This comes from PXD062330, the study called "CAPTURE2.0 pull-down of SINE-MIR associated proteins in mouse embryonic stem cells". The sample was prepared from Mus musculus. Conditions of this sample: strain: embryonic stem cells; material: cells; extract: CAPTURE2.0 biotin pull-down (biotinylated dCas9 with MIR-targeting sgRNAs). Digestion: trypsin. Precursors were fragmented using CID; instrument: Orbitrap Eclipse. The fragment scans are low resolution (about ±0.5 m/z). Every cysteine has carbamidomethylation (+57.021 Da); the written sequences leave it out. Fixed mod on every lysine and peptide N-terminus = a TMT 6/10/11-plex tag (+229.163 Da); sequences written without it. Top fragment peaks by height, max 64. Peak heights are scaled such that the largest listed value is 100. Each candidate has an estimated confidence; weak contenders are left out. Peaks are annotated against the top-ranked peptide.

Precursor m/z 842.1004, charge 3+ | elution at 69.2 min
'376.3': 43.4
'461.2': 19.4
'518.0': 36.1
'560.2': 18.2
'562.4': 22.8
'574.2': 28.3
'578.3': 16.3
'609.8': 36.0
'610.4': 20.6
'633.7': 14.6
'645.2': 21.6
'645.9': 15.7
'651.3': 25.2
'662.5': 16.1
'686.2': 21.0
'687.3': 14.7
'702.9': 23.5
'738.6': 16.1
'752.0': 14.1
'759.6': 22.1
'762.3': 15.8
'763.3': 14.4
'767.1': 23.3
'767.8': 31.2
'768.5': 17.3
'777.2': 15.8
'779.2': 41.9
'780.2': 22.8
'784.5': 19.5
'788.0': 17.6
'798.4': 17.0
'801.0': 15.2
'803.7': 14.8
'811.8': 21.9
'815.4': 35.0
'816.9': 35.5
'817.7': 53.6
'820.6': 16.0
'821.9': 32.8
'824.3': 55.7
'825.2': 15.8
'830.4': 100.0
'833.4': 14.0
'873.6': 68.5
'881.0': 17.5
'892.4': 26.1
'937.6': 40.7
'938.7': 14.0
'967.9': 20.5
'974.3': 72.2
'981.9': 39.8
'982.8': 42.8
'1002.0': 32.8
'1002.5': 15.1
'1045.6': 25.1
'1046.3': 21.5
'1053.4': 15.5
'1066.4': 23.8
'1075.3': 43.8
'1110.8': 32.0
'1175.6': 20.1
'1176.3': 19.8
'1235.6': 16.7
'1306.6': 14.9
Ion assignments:
651.3 y5
779.2 y6 +Q
892.4 y7 +L
1235.6 y10 +DEV
1306.6 y11 +A
461.2 b6²⁺
518.0 b7²⁺ +I
702.9 b11²⁺
767.8 b12²⁺ +E
816.9 b13²⁺ +V
873.6 b14²⁺ +L
937.6 b15²⁺ +Q
1002.0 b16²⁺ +E
1045.6 b17²⁺ +S
1175.6 b19²⁺ +EM
762.3 y6-NH3
780.2 y6+i
Match: SLPHQEILAADEVLQESEMR [very high]
Mods: only the fixed ones; Precursor mass error: -1.9 ppm; Share of listed intensity explained: 29%; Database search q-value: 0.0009; Neutral mass: 2523.279 Da; Order taken from the database: S1-E6, L8-A9, E18-M19